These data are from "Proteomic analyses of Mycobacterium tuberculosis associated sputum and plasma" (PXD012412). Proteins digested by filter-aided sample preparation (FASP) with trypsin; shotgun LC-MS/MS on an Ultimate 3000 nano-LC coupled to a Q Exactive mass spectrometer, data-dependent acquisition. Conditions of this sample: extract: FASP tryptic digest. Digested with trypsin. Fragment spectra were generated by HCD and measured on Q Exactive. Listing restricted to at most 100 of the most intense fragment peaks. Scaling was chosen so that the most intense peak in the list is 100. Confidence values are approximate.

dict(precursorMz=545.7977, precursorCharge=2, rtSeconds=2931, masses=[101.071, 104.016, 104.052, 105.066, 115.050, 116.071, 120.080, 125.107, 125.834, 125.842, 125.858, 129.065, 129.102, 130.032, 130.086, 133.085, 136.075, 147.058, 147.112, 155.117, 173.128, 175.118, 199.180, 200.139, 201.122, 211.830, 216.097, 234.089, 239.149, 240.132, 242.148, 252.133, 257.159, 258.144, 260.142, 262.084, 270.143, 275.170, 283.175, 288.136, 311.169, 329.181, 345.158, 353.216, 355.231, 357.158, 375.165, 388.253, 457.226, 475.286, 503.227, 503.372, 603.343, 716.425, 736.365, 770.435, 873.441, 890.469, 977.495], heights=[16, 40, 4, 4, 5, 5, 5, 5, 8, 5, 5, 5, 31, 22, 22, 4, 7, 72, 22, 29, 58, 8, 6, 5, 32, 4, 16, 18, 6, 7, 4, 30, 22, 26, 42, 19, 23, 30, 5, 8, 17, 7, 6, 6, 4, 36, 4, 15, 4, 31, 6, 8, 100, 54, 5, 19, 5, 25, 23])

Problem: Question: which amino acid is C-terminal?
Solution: Lysine (K)

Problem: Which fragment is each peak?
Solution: 147.112 y1, 275.170 y2, 388.253 y3, 475.286 y4, 603.343 y6, 716.425 y7, 890.469 y8, 977.495 y9, 201.122 b2, 375.165 b3, 129.102 y1-H2O, 130.086 y1-NH3, 257.159 y2-H2O, 258.144 y2-NH3, 873.441 y8-NH3, 357.158 b3-H2O, 173.128 a2, 129.065 int(GA), 216.097 int(GAS), 234.089 int(SC[Propionamide]-CO), 242.148 int(LQ), 260.142 int(C[Propionamide]L-CO), 262.084 int(SC[Propionamide]), 288.136 int(C[Propionamide]L), 311.169 int(SLQ-H2O), 329.181 int(SLQ), 345.158 int(C[Propionamide]LG), 101.071 Q immonium

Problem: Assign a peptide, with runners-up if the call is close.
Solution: LSC[Propionamide]LGASLQK
Posterior probability: 0.90